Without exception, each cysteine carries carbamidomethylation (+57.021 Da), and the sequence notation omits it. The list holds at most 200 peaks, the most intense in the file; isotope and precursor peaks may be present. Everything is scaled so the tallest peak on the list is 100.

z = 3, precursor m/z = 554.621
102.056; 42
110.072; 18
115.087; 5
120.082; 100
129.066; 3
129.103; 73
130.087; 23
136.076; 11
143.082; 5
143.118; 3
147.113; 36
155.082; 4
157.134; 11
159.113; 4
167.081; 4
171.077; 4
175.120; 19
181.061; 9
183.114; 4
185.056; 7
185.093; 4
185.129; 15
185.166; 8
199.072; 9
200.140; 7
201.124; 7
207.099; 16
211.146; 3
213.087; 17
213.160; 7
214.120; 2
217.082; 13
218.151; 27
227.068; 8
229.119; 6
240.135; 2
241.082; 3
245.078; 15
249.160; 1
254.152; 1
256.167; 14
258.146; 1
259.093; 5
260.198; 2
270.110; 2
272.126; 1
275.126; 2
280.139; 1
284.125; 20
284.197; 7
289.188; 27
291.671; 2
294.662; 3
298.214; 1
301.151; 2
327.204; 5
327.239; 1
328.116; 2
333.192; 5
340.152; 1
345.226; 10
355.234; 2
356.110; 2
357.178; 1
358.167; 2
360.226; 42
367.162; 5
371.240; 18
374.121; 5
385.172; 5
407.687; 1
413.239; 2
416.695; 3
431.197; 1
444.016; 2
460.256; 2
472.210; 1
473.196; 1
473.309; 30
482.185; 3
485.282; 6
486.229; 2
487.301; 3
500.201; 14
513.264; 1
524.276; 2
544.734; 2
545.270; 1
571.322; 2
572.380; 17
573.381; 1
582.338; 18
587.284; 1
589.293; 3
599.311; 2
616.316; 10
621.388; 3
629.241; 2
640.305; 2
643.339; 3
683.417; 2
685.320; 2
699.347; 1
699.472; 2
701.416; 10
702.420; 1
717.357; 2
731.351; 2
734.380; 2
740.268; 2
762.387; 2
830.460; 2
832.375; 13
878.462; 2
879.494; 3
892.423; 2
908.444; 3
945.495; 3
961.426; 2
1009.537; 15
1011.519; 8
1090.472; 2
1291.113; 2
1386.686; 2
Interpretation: FGKPDATDEEVIAAAK
Match confidence: 99%
Modifications: none
Calculated mass: 1660.8308 Da
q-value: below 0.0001
Residues the ladder does not order: F1-K3, P4-D5
Peak annotations: 102.056 = E immonium, 120.082 = F immonium, 129.103 = y1-H2O+, 130.087 = y1-NH3+, 147.113 = y1+, 200.140 = y2-H2O+, 201.124 = y2-NH3+, 214.120 = int. AAA, 218.151 = y2+, 256.167 = int. IAA, 284.125 = int. PDA, 284.197 = int. VIA, 289.188 = y3+, 327.204 = int. IAAA, 333.192 = b3+, 355.234 = int. VIAA, 356.110 = int. DEE-H2O, 360.226 = y4+, 374.121 = int. DEE, 385.172 = int. PDAT, 407.687 = b8-H2O++, 413.239 = int. EVIA, 416.695 = b8++, 472.210 = b9-H2O++, 473.309 = y5+, 500.201 = int. PDATD, 545.270 = b5+, 572.380 = y6+, 573.381 = y6+ isotope, 616.316 = b6+, 629.241 = int. PDATDE, 683.417 = y7-H2O+, 699.347 = b7-H2O+, 701.416 = y7+, 702.420 = y7+ isotope, 717.357 = b7+, 830.460 = y8+, 832.375 = b8+, 945.495 = y9+, 961.426 = b9+, 1090.472 = b10+

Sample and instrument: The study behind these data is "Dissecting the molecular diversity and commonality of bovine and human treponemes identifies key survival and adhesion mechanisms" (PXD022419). Sample details: material: cell pellet. Protease used: trypsin. Spectra were acquired on Q Exactive.